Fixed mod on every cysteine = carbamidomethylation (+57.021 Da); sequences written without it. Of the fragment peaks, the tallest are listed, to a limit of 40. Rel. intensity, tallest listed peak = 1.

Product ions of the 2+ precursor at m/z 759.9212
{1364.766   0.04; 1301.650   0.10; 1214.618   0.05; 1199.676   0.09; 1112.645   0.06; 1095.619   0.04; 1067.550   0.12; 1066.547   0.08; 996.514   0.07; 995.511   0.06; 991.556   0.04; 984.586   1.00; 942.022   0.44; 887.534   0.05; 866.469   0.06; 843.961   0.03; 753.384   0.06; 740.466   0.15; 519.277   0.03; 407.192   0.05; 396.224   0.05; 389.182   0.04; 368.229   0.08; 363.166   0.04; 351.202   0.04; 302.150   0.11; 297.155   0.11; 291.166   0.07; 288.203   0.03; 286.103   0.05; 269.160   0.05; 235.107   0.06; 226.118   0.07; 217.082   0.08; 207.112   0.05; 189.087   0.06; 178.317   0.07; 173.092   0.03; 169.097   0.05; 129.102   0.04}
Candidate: ATFSQPFPLLELR, firm, 99%
PTMs: none; Elemental formula: C72H111N17O19; Precursor error: +2.4 ppm; Bond coverage: 7 of 12; Residues the ladder does not order: A1-T2, P8-E11, L12-R13
Interpreted peaks:
| m/z | ion |
|---|---|
| 173.092 | b2 |
| 207.112 | int FS-CO |
| 226.118 | int QP |
| 235.107 | int FS |
| 288.203 | y2 |
| 302.150 | b3-H2O |
| 363.166 | int FSQ |
| 389.182 | b4-H2O |
| 407.192 | b4 |
| 740.466 | y6 |
| 887.534 | y7 |
| 984.586 | y8 |
| 1095.619 | y9-NH3 |
| 1112.645 | y9 |
| 1199.676 | y10 |
| 1214.618 | b11-NH3 |

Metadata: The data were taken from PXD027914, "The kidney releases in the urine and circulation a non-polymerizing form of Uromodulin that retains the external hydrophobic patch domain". The sample: organism: Homo sapiens; method: Orbitrap Fusion Lumos, trypsin digest, EThcD. Enzymatic digestion was performed using trypsin. The fragments were produced by HCD.